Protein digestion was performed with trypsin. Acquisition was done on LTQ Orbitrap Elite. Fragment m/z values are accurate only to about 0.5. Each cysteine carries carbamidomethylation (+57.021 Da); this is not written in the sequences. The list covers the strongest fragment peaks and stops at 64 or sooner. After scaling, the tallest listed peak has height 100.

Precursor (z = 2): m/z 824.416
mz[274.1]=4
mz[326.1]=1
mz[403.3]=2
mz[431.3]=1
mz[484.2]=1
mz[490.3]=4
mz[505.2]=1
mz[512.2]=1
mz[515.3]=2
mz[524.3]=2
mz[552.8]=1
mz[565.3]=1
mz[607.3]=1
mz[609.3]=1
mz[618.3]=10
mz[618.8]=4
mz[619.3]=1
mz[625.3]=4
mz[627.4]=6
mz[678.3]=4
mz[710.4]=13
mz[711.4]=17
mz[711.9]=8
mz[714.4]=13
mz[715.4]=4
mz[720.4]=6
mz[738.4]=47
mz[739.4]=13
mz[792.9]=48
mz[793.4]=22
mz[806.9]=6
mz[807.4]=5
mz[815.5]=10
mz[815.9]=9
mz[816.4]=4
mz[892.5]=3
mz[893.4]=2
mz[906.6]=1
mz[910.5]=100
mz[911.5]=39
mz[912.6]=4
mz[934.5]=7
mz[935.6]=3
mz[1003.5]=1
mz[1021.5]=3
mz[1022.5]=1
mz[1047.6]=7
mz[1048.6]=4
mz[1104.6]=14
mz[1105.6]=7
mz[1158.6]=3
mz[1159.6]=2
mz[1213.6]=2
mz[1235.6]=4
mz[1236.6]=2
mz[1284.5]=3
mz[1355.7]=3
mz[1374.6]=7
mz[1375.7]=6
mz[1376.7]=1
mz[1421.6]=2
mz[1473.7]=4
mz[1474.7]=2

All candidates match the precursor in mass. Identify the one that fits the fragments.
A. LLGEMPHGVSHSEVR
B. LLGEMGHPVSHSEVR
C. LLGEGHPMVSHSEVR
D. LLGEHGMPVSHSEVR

B; LLGEMGHPVSHSEVR. Matched fragment ions of the b and y series: 16 for A, 20 for B, 15 for C and 17 for D.

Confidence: 0.99
What each peak is:
  274.1 y2+
  403.3 y3+
  490.3 y4+
  627.4 y5+
  714.4 y6+
  910.5 y8+
  1047.6 y9+
  524.3 y9++
  1104.6 y10+
  1235.6 y11+
  618.3 y11++
  1421.6 y13+
  711.4 y13++
  738.4 b7+
  934.5 b9+
  1021.5 b10+
  1158.6 b11+
  1374.6 b13+
  1473.7 b14+
  892.5 y8-H2O+
  720.4 b7-H2O+
  1003.5 b10-H2O+
  710.4 a7+
  807.4 a8+
  815.5 parent-H2O++
  715.4 y6+ 13C
  739.4 b7+ 13C
  911.5 y8+ 13C
  935.6 b9+ 13C
  1022.5 b10+ 13C
  1048.6 y9+ 13C
  1105.6 y10+ 13C
  1159.6 b11+ 13C
  1236.6 y11+ 13C
  1375.7 b13+ 13C
  1474.7 b14+ 13C